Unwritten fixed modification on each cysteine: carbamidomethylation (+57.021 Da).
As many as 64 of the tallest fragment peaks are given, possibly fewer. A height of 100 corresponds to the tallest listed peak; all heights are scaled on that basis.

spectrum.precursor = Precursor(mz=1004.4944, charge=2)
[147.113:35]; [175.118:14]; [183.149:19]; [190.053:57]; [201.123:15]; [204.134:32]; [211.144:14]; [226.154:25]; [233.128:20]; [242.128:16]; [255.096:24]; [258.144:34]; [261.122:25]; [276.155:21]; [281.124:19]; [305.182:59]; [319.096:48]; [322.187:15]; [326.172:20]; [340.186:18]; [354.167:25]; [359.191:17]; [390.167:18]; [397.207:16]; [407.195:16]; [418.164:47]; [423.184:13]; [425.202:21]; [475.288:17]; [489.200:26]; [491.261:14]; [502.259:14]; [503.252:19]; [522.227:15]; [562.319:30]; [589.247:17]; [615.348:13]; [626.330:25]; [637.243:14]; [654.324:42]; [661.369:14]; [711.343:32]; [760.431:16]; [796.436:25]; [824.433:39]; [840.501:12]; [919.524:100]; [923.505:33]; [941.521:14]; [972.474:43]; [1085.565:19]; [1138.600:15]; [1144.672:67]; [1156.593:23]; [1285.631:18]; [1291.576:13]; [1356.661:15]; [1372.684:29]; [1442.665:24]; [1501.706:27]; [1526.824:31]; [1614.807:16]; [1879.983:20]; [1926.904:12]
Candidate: [+42.0106]-M[+15.9949]EVAM[+15.9949]NNPKPFLSGITGK
Posterior probability: 0.99
Lower-ranked matches: nothing close
PTMs: acetylation on the N-terminus, oxidation on M1 and oxidation on M5
Theoretical neutral mass: 2006.9805 Da
Precursor error: -3.1 ppm
Protein match: Sm protein F (G4VBP6)
Residues the ladder does not order: M5-N7, P8-K9, P10-L12, G14-I15
Ion assignments:
[147.113:35] y1; [175.118:14] n/a; [183.149:19] n/a; [190.053:57] b1; [201.123:15] n/a; [204.134:32] y2; [211.144:14] n/a; [226.154:25] n/a; [233.128:20] n/a; [242.128:16] n/a; [255.096:24] b2-64; [258.144:34] internal-LSG; [261.122:25] n/a; [276.155:21] n/a; [281.124:19] n/a; [305.182:59] y3; [319.096:48] b2; [322.187:15] n/a; [326.172:20] n/a; [340.186:18] n/a; [354.167:25] b3-64; [359.191:17] internal-SGIT; [390.167:18] a3; [397.207:16] n/a; [407.195:16] n/a; [418.164:47] b3; [423.184:13] n/a; [425.202:21] b4-64; [475.288:17] y5; [489.200:26] b4; [491.261:14] n/a; [502.259:14] n/a; [503.252:19] n/a; [522.227:15] n/a; [562.319:30] y6; [589.247:17] n/a; [615.348:13] internal-PFLSGI; [626.330:25] n/a; [637.243:14] n/a; [654.324:42] n/a; [661.369:14] n/a; [711.343:32] n/a; [760.431:16] n/a; [796.436:25] n/a; [824.433:39] n/a; [840.501:12] n/a; [919.524:100] y9; [923.505:33] n/a; [941.521:14] n/a; [972.474:43] n/a; [1085.565:19] n/a; [1138.600:15] n/a; [1144.672:67] y11; [1156.593:23] n/a; [1285.631:18] n/a; [1291.576:13] n/a; [1356.661:15] n/a; [1372.684:29] n/a; [1442.665:24] n/a; [1501.706:27] n/a; [1526.824:31] y15-64; [1614.807:16] n/a; [1879.983:20] n/a; [1926.904:12] n/a

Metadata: Sample from Schistosoma mansoni. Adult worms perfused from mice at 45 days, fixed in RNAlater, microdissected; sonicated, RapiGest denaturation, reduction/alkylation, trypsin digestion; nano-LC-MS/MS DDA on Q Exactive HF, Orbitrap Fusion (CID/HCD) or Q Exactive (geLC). Experimental condition: material: male posterior third (back end); time: adult, 45 days after mouse infection; sex: male. Protease for the digest: trypsin.